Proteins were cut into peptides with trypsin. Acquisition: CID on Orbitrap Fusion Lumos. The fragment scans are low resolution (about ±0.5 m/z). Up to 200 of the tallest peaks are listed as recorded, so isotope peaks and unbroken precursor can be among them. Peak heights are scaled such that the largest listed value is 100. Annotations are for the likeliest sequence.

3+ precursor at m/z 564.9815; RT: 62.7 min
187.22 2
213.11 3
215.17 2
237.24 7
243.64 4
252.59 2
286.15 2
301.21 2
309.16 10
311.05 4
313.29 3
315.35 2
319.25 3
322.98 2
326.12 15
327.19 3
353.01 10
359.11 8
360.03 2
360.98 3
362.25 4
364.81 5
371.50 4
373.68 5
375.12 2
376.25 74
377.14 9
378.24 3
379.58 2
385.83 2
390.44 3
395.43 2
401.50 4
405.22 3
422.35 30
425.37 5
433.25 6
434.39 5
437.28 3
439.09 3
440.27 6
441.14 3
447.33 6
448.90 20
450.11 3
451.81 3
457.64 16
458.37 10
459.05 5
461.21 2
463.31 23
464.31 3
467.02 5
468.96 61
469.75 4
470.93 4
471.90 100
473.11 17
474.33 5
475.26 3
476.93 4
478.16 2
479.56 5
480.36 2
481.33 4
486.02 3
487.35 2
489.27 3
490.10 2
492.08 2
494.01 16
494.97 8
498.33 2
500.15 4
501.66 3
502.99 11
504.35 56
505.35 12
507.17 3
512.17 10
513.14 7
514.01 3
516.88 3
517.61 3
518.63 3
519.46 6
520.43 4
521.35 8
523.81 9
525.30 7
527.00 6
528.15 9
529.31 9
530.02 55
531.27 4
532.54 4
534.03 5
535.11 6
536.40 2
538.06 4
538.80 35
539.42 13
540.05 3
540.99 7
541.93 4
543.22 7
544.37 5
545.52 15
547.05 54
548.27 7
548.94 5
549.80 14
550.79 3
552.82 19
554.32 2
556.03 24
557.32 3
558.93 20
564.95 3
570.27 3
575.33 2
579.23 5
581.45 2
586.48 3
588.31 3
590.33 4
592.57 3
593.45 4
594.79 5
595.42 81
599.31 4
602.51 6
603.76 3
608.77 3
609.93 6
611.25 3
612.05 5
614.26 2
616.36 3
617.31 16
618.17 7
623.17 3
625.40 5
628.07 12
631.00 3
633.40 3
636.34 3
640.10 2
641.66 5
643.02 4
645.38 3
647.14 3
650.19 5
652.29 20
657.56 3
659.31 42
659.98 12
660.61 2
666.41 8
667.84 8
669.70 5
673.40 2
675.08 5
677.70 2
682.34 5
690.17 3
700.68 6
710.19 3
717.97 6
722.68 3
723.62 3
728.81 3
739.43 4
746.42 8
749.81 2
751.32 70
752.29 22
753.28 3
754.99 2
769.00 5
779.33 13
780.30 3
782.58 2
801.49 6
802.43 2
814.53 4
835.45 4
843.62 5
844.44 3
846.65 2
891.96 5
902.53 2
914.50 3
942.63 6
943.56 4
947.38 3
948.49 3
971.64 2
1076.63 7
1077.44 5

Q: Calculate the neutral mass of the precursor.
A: 1691.923 Da, where the mass equals 3 times (m/z − 1.00728).

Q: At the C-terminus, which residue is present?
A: Lysine (K).

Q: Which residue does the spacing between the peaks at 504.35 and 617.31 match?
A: Gap: 112.96 | Match: leucine or isoleucine (L/I) | Residue mass: 113.08

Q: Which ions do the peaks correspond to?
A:
- y1 +K[TMT6plex], 376.25
- y2 +Q, 504.35
- y3 +L, 617.31
- y3 2+, 309.16
- y4 +E, 746.42
- y6 2+ +PV, 471.90
- b6, 652.29
- b7 +V, 751.32
- b10 2+ +PVE, 538.80
- b11 2+ +L, 595.42
- b12 2+ +Q, 659.31
- b10-H2O 2+, 530.02
- parent-H2O 3+, 558.93
- y2 M+1, 505.35
- y3 M+1, 618.17
- b7 M+1, 752.29

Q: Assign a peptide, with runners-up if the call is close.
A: HC[Carbamidomethyl]PSAVVPVELQK[TMT6plex]
Chance of being right: 0.99